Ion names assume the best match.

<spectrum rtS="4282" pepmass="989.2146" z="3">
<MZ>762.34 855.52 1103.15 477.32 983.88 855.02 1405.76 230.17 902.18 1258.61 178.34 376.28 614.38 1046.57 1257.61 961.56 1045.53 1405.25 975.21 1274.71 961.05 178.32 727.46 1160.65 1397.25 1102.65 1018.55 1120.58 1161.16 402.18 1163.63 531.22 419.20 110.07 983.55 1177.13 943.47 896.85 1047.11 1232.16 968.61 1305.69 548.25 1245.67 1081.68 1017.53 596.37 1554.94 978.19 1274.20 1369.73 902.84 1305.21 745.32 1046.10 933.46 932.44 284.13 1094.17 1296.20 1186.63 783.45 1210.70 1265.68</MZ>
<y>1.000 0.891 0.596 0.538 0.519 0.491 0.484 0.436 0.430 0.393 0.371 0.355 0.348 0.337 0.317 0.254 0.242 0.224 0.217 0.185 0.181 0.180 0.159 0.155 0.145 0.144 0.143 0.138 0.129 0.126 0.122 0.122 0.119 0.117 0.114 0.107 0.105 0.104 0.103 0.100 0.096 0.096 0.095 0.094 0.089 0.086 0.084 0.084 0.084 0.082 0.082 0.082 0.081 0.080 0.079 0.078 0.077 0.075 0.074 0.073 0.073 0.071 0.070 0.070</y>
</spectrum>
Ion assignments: y1 +K(tmt) 376.28, y2 +T 477.32, y3 +H 614.38, y4 +I 727.46, y5 +Q 855.52, y6 +L 968.61, y7 +I 1081.68, y13²⁺ 855.02, y15²⁺ +PD 961.05, y17²⁺ +GI 1046.10, y18²⁺ +I 1102.65, b3 +FDR 419.20, b4 +E 548.25, b6 +VD 762.34, b8 +IG 932.44, b9 +I 1045.53, b11 +PD 1257.61, y3-H2O 596.37, b3-NH3 402.18, b4-NH3 531.22, b6-NH3 745.32, precursor-NH3³⁺ 983.55, int. PDA 284.13, immonium H 110.07, cleaved tag 230.17, y15²⁺ iso1 961.56, b11 iso1 1258.61
Likeliest peptide: FDREVDIGIPDATGRLEILQIHTK(tmt)
Assignment confidence: high
Molecular formula: C129[13C]4H218N35[15N]O40 | Backbone bonds with an ion: 14 of 23 | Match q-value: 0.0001 | From protein: Transitional endoplasmic reticulum ATPase (VCP, P55072) | Location: 363-386 | Neutral mass: 2964.622 Da | Stretches of unproven order: F1-R3, V5-D6, P10-D11, A12-E17

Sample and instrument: Source organism: Homo sapiens. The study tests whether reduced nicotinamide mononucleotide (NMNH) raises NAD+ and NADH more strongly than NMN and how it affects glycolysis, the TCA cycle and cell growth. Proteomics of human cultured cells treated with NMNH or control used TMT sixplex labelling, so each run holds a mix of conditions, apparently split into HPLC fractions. The sample: material: cultured cells. Protein cleavage by trypsin. The measurements used Orbitrap Fusion Lumos as the mass spectrometer and HCD for fragmentation.